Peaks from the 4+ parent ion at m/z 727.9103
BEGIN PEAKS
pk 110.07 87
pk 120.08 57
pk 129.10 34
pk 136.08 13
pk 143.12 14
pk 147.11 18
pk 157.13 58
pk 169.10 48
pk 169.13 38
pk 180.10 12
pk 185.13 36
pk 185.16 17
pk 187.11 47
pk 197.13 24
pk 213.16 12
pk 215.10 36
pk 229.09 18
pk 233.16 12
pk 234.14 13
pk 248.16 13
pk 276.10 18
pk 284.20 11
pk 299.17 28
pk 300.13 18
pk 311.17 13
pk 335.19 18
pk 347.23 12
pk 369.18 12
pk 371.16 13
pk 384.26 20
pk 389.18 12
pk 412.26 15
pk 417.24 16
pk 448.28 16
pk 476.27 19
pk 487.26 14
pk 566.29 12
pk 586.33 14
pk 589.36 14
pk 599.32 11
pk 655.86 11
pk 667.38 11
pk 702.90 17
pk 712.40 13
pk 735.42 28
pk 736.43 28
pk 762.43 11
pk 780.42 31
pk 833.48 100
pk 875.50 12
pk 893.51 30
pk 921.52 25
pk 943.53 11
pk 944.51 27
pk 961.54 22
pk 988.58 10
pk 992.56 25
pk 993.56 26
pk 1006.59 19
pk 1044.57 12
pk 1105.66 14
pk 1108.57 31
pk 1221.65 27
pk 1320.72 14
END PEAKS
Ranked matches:
1) ALGGIGPVDLLVNNAALVIM(+15.99)QPFLEVTK (high)
Modifications: oxidation on M20
Molecular formula: C133H222N32O38S
Error: -0.8 ppm
Share of listed intensity explained: 69%
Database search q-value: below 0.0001
Neutral mass: 2907.612 Da
Residues whose order the peaks leave open: A1-L2, G6-D9, N13-L17
Assignments: {"immonium F": 120.08, "y1-H2O": 129.10, "y1": 147.11, "a2": 157.13, "int. PV-CO": 169.13, "b2": 185.13, "int. LV-CO": 185.16, "int. VD-CO": 187.11, "int. PV": 197.13, "int. LV": 213.16, "int. VD": 215.10, "int. NN": 229.09, "y2": 248.16, "int. M(+15.99)Q": 276.10, "int. ALV": 284.20, "b4": 299.17, "int. NNA": 300.13, "y3": 347.23, "int. GPVD": 369.18, "a5": 384.26, "int. IM(+15.99)Q": 389.18, "b5": 412.26, "y7²⁺": 417.24, "y4": 476.27, "int. PFLE": 487.26, "y5": 589.36, "y6": 736.43, "b9": 780.42, "y7": 833.48, "b10-H2O": 875.50, "b10": 893.51, "y8-H2O": 943.53, "y8-NH3": 944.51, "y8": 961.54, "b11-H2O": 988.58, "b11": 1006.59, "y9-CH4SO": 1044.57, "b12": 1105.66, "y9": 1108.57, "y10": 1221.65, "y11": 1320.72}

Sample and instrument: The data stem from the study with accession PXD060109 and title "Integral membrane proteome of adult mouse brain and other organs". The analysed material came from Mus musculus. Recorded for this sample: genotype: wild type; material: lung; extract: integral membrane fraction (carbonate-extracted); time: adult. The protease here was trypsin.